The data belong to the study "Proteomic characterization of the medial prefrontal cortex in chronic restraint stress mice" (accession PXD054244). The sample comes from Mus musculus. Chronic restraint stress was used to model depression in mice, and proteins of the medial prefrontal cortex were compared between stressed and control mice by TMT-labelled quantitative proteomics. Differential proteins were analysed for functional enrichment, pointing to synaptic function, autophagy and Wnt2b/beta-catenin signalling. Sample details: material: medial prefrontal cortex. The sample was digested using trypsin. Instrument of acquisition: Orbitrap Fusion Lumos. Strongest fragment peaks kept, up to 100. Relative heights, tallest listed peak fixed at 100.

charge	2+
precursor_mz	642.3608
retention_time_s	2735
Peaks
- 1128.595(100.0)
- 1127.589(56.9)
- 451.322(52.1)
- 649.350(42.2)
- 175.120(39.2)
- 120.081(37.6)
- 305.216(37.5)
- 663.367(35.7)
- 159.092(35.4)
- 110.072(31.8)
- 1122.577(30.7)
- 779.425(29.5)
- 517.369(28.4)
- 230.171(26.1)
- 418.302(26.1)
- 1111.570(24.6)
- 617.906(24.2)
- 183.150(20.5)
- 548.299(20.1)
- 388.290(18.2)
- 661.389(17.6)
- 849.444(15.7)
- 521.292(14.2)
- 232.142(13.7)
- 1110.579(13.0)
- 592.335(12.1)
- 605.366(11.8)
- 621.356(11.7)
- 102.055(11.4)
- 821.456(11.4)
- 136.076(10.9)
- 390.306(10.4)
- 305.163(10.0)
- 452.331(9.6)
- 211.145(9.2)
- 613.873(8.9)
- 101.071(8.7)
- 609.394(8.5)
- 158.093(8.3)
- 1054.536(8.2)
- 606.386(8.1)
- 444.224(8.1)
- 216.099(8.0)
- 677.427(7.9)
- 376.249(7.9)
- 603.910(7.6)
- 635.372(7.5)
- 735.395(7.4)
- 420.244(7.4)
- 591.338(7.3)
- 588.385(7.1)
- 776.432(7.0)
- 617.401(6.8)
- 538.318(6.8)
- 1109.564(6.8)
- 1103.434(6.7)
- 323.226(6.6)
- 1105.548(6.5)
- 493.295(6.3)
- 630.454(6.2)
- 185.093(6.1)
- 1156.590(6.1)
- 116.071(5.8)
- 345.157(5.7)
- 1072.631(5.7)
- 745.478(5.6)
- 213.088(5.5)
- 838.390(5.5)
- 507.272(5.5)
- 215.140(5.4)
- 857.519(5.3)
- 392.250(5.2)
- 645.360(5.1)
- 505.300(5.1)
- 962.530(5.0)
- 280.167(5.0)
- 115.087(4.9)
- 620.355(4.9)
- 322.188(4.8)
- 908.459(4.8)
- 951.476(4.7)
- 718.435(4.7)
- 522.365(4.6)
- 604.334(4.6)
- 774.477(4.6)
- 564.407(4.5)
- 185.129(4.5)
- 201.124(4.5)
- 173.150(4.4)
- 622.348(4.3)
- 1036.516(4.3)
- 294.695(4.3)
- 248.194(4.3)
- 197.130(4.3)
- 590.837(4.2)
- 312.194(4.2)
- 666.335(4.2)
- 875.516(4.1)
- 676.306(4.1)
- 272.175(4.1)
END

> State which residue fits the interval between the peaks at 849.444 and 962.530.
The distance between the peaks is 113.086, which fits the residue mass of leucine or isoleucine (L/I), 113.084.

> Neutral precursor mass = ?
Taking the proton mass 1.00728 off the m/z and then multiplying by 2 gives 1282.707 Da.

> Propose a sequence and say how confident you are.
#1 [TMTpro]-AESAWLFR (very high)

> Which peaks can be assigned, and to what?
175.120 is y(1); 322.188 is y(2); 621.356 is y(4); 779.425 is y(6); 908.459 is y(7); 376.249 is b(1); 505.300 is b(2); 592.335 is b(3); 663.367 is b(4); 849.444 is b(5); 962.530 is b(6); 158.093 is y(1)-NH3; 305.163 is y(2)-NH3; 604.334 is y(4)-NH3; 645.360 is b(4)-H2O; 635.372 is a(4); 821.456 is a(5); 345.157 is SAW internal; 102.055 is imm E; 120.081 is imm F; 159.092 is imm W; 305.216 is tag ion
Apparently also in the isolation window: [TMTpro]-AGDIITVLEQHPDGR, 3+, precursor 642.36. Ions: 232.142 is y(2); 444.224 is y(4); 661.389 is b(4); 774.477 is b(5); 838.390 is y(7); 875.516 is b(6)